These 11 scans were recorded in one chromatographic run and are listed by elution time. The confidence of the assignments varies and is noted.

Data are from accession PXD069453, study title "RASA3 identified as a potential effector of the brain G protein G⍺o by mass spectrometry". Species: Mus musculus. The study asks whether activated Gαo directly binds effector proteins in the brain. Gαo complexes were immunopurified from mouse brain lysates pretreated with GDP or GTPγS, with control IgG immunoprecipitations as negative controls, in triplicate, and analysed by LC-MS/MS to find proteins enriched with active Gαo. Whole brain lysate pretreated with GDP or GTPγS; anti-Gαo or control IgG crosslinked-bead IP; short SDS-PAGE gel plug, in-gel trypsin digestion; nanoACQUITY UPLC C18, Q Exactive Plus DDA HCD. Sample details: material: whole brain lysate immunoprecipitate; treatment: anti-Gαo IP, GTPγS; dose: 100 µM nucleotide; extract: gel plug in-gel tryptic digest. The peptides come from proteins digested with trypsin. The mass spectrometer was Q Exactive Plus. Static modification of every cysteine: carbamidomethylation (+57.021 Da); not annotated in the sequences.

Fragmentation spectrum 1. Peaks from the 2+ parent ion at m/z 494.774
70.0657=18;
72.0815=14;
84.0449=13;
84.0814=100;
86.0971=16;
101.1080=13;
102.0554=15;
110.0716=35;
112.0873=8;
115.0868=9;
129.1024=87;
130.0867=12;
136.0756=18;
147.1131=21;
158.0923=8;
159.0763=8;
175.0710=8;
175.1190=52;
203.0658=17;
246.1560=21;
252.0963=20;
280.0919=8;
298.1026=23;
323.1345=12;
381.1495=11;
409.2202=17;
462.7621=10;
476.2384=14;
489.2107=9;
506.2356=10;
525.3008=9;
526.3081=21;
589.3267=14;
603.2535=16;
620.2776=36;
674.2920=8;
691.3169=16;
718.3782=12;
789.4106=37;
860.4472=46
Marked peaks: imm(E-H2O) = 84.0449, imm(K-NH3) = 84.0814, imm(L/I) = 86.0971, a1 = 101.1080, imm(E) = 102.0554, imm(R-NH3) = 112.0873, y1-NH3 = 158.0923, y1 = 175.1190, y2 = 246.1560, y5 = 589.3267, y6 = 718.3782, y7 = 789.4106, y8 = 860.4472
Peptide call: KAAELETAR
Conf.: 0.99
Backbone bonds with an ion: 6 of 8 | Protein's organism: Mus musculus

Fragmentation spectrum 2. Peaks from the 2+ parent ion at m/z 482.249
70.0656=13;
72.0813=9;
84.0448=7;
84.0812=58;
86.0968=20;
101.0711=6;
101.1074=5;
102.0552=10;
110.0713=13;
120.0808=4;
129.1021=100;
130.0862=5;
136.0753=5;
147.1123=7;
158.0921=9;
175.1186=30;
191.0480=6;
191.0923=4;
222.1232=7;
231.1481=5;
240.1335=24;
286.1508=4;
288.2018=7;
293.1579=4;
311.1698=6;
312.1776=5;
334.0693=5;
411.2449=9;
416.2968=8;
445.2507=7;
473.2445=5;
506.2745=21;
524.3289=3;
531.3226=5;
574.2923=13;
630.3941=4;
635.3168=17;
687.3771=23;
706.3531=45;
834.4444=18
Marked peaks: imm(E-H2O) = 84.0448, imm(K-NH3) = 84.0812, imm(L/I) = 86.0968, imm(K) = 101.1074, a1 = 102.0552, y1-NH3 = 158.0921, y1 = 175.1186, b2-H2O = 240.1335, y2 = 288.2018, b3-H2O = 311.1698, parent-H2O++ = 473.2445, y4 = 506.2745, y5 = 635.3168, y6 = 706.3531, y7 = 834.4444
Peptide call: EKAESMLR
Conf.: 0.99
Backbone bonds with an ion: 6 of 7

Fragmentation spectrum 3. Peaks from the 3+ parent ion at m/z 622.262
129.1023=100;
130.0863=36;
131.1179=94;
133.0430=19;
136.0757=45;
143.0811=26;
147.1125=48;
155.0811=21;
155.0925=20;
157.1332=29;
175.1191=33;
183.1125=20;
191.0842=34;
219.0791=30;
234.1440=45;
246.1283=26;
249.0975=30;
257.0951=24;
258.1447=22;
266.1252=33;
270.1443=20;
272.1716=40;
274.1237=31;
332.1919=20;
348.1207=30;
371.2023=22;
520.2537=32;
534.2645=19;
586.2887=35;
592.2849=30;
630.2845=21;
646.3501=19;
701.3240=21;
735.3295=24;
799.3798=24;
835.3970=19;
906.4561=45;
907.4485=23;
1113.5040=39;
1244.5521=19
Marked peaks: y1-H2O = 129.1023, y1-NH3 = 130.0863, imm(C(cam)) = 133.0430, imm(Y) = 136.0757, y1 = 147.1125, y2 = 234.1440, a2 = 246.1283, b2 = 274.1237, internal SME = 348.1207, y3 = 371.2023, y4 = 534.2645, y6 = 799.3798, y9 = 1113.5040, y10 = 1244.5521
Peptide call: LCSMEMGQEHQYHSK
Conf.: 0.99
Backbone bonds with an ion: 8 of 14 | Protein's organism: Mus musculus

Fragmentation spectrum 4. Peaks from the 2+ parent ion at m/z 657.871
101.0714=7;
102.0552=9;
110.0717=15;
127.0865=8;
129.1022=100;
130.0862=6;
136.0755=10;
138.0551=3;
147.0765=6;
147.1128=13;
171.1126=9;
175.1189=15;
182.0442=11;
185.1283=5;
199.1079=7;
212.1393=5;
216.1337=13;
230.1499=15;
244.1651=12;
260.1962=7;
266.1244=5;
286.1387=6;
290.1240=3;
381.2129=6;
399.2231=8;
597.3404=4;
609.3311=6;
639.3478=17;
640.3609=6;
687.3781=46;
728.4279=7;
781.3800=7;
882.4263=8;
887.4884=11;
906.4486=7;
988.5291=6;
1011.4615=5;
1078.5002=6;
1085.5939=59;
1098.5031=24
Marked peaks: imm(Q) = 101.0714, y1 = 175.1189, b2-H2O = 212.1393, b2 = 230.1499, internal PTS = 286.1387, internal PTSL = 399.2231, y6 = 687.3781, y8 = 887.4884, y10 = 1085.5939
Peptide call: TKPTSLPISQSR
Conf.: 0.90
Backbone bonds with an ion: 4 of 11 | Protein's organism: Mus musculus
Probably co-isolated: SKSETGDSSIFR (2+), giving b2 = 216.1337, y5 = 609.3311, y7 = 781.3800, y8 = 882.4263, y10 = 1098.5031

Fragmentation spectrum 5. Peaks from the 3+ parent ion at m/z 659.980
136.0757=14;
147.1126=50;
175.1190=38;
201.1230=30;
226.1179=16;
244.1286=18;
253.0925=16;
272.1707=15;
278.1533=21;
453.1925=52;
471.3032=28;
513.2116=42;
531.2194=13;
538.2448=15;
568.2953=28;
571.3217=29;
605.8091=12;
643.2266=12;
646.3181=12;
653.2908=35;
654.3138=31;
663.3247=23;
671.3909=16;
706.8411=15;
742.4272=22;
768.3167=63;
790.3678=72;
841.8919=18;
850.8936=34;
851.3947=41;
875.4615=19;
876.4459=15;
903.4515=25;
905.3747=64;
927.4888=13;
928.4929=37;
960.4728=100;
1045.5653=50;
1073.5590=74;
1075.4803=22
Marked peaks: y1 = 147.1126, internal LS = 201.1230, internal HD = 253.0925, y2 = 278.1533, y8++ = 453.1925, y10++ = 538.2448, b12++ = 605.8091, b6 = 646.3181, y6 = 653.2908, b13++ = 663.3247, b14++ = 706.8411, y7 = 768.3167, b8 = 790.3678, b17-H2O++ = 841.8919, b17++ = 850.8936, b17++ isotope = 851.3947, a9 = 875.4615, b9 = 903.4515, y8 = 905.3747, b10 = 960.4728, a11 = 1045.5653, b11 = 1073.5590, y10 = 1075.4803
Peptide call: RDLSSSSGLGLHDSSSNMK
Conf.: 0.99
Backbone bonds with an ion: 10 of 18 | Protein's organism: Mus musculus

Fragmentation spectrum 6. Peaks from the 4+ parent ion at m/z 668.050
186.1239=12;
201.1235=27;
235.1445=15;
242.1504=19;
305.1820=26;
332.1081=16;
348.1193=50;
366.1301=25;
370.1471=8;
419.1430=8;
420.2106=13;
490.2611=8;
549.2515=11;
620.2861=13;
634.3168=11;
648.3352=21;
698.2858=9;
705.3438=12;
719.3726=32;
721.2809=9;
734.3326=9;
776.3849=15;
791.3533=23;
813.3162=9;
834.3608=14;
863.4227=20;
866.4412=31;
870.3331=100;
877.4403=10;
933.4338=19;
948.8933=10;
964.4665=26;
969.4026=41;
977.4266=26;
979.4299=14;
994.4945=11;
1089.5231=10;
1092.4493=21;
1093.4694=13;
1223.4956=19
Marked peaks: b2 = 201.1235, y3 = 305.1820, internal TDD = 332.1081, internal STDD = 419.1430, y4 = 420.2106, y5 = 549.2515, y6 = 620.2861, y7 = 734.3326, y8 = 791.3533, y18++ = 948.8933, y10 = 977.4266, y11 = 1092.4493, y12 = 1223.4956
Peptide call: LSTDDLKTEEEGKMDGEGNAEDGTK
Conf.: 0.90
Backbone bonds with an ion: 11 of 24 | Protein's organism: Mus musculus

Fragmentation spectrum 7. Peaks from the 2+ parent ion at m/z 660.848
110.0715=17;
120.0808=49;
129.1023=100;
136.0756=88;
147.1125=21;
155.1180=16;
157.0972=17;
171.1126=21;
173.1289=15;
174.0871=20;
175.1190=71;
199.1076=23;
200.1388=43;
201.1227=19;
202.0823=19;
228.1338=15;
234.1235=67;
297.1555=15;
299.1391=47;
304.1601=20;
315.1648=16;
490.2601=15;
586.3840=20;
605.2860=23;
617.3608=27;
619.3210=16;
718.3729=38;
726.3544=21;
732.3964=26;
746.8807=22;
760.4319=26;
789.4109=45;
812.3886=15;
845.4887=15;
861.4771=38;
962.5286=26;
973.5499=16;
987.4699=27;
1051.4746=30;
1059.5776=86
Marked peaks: imm(F) = 120.0808, y1 = 175.1190, a2 = 234.1235, y7 = 760.4319, y8 = 861.4771, y9 = 962.5286, y10 = 1059.5776
Peptide call: NFPTTTGVSLQR
Conf.: 0.90
Backbone bonds with an ion: 5 of 11 | Protein's organism: Mus musculus

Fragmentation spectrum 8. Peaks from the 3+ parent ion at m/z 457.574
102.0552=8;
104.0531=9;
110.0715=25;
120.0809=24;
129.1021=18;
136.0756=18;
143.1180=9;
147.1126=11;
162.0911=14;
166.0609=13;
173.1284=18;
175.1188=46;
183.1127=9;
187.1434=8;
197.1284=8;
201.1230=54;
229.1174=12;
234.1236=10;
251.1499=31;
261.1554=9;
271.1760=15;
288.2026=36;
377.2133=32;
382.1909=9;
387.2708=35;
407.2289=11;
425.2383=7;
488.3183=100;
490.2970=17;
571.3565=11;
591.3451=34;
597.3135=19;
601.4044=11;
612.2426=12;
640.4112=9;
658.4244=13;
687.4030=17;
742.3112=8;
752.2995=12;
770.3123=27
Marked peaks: imm(M) = 104.0531, imm(H) = 110.0715, internal TV-CO = 173.1284, y1 = 175.1188, internal TV-H2O = 183.1127, internal TV = 201.1230, b2 = 251.1499, y2-NH3 = 271.1760, y2 = 288.2026, b3 = 382.1909, y3 = 387.2708, y4 = 488.3183, y5 = 601.4044, b5 = 612.2426, y6-H2O = 640.4112, y6 = 658.4244, b7-H2O = 752.2995, b7 = 770.3123
Peptide call: IHMDDTGLTVLR
Conf.: 0.99
Backbone bonds with an ion: 9 of 11 | Protein's organism: Mus musculus

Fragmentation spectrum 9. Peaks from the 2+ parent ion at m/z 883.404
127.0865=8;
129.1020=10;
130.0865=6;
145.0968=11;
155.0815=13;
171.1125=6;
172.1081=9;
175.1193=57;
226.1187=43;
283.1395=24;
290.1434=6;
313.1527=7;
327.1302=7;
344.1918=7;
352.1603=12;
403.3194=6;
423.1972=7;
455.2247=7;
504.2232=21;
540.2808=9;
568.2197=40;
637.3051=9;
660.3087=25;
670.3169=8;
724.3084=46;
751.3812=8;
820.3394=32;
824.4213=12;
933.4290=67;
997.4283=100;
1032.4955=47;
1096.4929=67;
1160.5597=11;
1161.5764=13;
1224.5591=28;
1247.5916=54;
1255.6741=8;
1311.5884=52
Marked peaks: a2 = 145.0968, b2-H2O = 155.0815, y1 = 175.1193, internal PQ = 226.1187, internal GPQ = 283.1395, y2 = 290.1434, internal PQS = 313.1527, b5 = 455.2247, y4-CH4SO = 504.2232, internal PQSQV = 540.2808, y4 = 568.2197, b7 = 670.3169, y6 = 724.3084, b8-H2O = 751.3812, y7-CH4SO = 820.3394, y8-CH4SO = 933.4290, y8 = 997.4283, y9-CH4SO = 1032.4955, y9 = 1096.4929, y10-CH4SO = 1160.5597, y10 = 1224.5591, y11-CH4SO = 1247.5916, y11 = 1311.5884
Peptide call: TAGPQSQVLCGVMM(+15.99)DR
Conf.: 0.60
Lower-ranked matches: TAGPQSQVLCGVM(+15.99)MDR (0.40)
Localization is not certain.
Protein's organism: Mus musculus

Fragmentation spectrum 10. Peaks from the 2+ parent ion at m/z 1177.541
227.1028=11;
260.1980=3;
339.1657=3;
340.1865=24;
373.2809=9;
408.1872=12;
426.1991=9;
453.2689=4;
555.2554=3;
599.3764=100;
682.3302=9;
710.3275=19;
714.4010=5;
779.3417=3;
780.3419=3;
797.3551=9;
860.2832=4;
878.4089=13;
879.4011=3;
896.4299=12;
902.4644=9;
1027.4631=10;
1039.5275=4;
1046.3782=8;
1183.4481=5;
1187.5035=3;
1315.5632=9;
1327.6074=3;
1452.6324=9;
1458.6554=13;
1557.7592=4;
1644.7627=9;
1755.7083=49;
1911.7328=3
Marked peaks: internal PE = 227.1028, y2 = 260.1980, b3 = 339.1657, internal PEL = 340.1865, y3 = 373.2809, b4-H2O = 408.1872, b4 = 426.1991, internal PELI = 453.2689, b5-H2O = 555.2554, y5 = 599.3764, a6 = 682.3302, b6 = 710.3275, y6 = 714.4010, b7-H2O = 779.3417, b7-NH3 = 780.3419, b7 = 797.3551, b8-H2O = 878.4089, b8-NH3 = 879.4011, b8 = 896.4299, y8 = 902.4644, b9 = 1027.4631, y9 = 1039.5275, b10 = 1187.5035, b11 = 1315.5632, y11 = 1327.6074, b12 = 1452.6324, y12 = 1458.6554, y14 = 1644.7627, b15 = 1755.7083
Peptide call: (-17.03)-QLNSFHSVMCQHGMDPELIK
Conf.: 0.99
Backbone bonds with an ion: 13 of 19 | Protein's organism: Mus musculus

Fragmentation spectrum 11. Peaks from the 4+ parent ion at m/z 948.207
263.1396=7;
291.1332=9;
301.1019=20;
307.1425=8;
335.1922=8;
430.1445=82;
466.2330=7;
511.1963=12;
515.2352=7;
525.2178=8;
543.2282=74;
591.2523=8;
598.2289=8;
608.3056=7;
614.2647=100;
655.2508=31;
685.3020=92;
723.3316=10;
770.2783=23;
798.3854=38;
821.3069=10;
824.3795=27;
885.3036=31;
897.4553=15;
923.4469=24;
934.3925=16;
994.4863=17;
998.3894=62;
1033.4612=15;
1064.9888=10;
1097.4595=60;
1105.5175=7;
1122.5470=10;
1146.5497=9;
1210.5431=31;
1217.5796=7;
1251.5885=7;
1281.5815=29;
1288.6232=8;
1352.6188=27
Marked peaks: y3 = 335.1922, y4 = 466.2330, y6 = 608.3056, y7 = 723.3316, y8 = 824.3795, y9 = 923.4469, b8-H2O = 934.3925, y10 = 994.4863, b18++ = 1064.9888, y11-NH3 = 1105.5175, y11 = 1122.5470, y12 = 1251.5885, b11 = 1281.5815
Peptide call: EDQKGQEHTIDELKQDSFPISLEQAVTDAAMTSK
Conf.: 0.90
Backbone bonds with an ion: 11 of 33 | Protein's organism: Mus musculus